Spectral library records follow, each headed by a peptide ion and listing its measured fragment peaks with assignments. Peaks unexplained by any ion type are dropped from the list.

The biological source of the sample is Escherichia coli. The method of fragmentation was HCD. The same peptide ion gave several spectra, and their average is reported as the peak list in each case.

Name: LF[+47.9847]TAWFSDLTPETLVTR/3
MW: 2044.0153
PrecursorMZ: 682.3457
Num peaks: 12
175.119 9 y1
276.166 5 y2
375.236 6 y3
399.229 5 y7-H2O++
408.235 29 y7++
488.319 8 y4
589.370 23 y5
718.413 16 y6
815.464 100 y7
916.517 11 y8
1029.592 5 y9
1231.637 5 y11
Estimated probability: 99%